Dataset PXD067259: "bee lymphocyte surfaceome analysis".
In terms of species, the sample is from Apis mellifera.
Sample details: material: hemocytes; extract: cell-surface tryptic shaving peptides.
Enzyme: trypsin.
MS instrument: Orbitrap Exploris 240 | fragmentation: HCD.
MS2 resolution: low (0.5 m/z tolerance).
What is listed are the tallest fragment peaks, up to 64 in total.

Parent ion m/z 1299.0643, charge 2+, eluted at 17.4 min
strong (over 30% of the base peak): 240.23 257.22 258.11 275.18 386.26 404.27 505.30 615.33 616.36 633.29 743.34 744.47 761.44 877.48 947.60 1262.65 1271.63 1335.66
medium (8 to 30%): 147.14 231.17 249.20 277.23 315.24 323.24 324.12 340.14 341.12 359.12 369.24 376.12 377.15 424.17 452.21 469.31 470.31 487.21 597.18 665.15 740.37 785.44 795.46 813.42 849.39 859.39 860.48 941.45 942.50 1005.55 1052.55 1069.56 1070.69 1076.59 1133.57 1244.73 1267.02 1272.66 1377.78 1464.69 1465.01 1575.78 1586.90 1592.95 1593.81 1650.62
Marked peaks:
* 147.14 = y1
* 275.18 = y2
* 404.27 = y3
* 505.30 = y4
* 633.29 = y5
* 761.44 = y6
* 860.48 = y7
* 947.60 = y8
* 1076.59 = y9
* 1262.65 = y10
* 1377.78 = y11
* 1464.69 = y12
* 1592.95 = y13
* 277.23 = b2
* 424.17 = b3
* 740.37 = b6
* 877.48 = b7
* 1005.55 = b8
* 1133.57 = b9
* 1335.66 = b11
* 1650.62 = b13
* 257.22 = y2-H2O
* 386.26 = y3-H2O
* 487.21 = y4-H2O
* 615.33 = y5-H2O
* 616.36 = y5-NH3
* 1244.73 = y10-H2O
* 1575.78 = y13-NH3
* 859.39 = b7-H2O
* 249.20 = a2
* 849.39 = a7
* 1593.81 = y13 13C
Candidate peptides:
#1 YIM[Oxidation]DNSHQQSDWESVQQTEQK: 99%
Modified residues: oxidation on M3
Molecular formula: C108H161N31O42S
Monoisotopic mass: 2596.1136 Da